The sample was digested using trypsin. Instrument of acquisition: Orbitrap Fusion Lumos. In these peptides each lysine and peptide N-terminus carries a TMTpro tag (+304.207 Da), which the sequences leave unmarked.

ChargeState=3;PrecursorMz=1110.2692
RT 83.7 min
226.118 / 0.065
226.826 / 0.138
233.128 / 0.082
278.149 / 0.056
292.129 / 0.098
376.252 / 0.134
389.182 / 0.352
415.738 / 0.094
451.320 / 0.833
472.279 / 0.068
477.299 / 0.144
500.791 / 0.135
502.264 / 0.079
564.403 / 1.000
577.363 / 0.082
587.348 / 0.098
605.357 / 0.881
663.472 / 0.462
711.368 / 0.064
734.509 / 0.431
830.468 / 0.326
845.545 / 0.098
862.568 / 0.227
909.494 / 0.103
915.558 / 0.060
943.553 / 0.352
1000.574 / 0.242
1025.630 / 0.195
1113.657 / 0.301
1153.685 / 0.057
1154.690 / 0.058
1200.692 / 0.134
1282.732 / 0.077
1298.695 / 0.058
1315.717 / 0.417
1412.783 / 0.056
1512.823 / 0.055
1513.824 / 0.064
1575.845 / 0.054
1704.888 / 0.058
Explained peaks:
internal QP 226.118
internal YQ 292.129
b1 376.252
internal PYQ 389.182
y1 451.320
b2 477.299
internal PYQL 502.264
y2 564.403
a3 577.363
b3-H2O 587.348
b3 605.357
y3 663.472
y4 734.509
b5 830.468
y5-NH3 845.545
y5 862.568
a6 915.558
b6 943.553
b7 1000.574
y6 1025.630
b8 1113.657
y7 1153.685
y7 M+1 1154.690
b9 1200.692
y8 1282.732
b10-NH3 1298.695
b10 1315.717
y10 1512.823
y10 M+1 1513.824
b12 1575.845
Sequence: ATQPQLGISDPYQLTEEQYQAVLK
Chance of being right: 0.99
Molecular formula: C137[13C]14H240N32[15N]4O47; Calculated mass: 3327.7848 Da; Precursor mass error: +0.3 ppm; Intensity explained: 90%; Bond coverage: 19 of 23; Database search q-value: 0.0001; Observed mass: 3327.786 Da